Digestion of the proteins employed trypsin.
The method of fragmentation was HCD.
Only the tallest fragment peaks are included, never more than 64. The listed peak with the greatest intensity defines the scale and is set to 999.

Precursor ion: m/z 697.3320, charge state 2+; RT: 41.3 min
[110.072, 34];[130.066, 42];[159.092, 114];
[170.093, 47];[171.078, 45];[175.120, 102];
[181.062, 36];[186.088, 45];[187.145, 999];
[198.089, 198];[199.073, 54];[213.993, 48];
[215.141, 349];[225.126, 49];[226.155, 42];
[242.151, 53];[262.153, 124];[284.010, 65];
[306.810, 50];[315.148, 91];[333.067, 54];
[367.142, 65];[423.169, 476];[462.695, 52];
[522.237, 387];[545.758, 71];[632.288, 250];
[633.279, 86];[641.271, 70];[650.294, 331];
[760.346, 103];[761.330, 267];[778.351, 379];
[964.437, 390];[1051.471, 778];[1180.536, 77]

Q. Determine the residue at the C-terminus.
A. R, that is, arginine.

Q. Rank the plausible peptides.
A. TLQSWQQ(+0.98)VC(+57.02)SR [very high]

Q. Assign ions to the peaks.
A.
y1	175.120
y2	262.153
y5	650.294
y6	778.351
y7	964.437
y8	1051.471
b2	215.141
y5-H2O	632.288
y6-H2O	760.346
y6-NH3	761.330
a2	187.145
int. LQ	242.151
int. WQ	315.148
imm W	159.092

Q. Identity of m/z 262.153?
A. The peak at m/z 262.153 is y2: the last 2 residues (SR), charge 1+.

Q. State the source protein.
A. Frizzled-10 (FZD10, Q9ULW2), residues 527 to 537.